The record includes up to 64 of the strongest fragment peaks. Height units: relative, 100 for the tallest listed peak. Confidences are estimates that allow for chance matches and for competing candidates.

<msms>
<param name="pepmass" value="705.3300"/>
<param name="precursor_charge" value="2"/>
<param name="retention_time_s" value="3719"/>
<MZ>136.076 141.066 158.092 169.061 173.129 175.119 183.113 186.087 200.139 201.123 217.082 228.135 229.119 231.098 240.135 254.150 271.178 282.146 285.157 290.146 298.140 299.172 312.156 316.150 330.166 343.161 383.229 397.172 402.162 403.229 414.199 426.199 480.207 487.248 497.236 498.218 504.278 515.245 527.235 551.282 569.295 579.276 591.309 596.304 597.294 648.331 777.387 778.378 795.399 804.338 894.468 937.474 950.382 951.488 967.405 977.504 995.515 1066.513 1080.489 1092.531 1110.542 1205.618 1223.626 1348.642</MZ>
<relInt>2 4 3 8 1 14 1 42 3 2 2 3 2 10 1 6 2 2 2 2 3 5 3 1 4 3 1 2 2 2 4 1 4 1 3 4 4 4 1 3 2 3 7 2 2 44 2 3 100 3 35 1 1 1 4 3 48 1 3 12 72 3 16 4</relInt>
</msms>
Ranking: {"NHQFYNYLVPD": "50%", "NALDMLNQYGDR": "5%"}
More than one sequence is compatible with the scan.
Neutral mass: 1408.645 Da
Ions assigned (best match): 136.076 [imm(Y)], 231.098 [y2+], 312.156 [y3-H2O+], 330.166 [y3+], 527.235 [b4+], 804.338 [b6+], 950.382 [b7-NH3+], 967.405 [b7+], 1080.489 [b8+]

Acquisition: Digestion enzyme: trypsin. Instrument of acquisition: Orbitrap Exploris 480.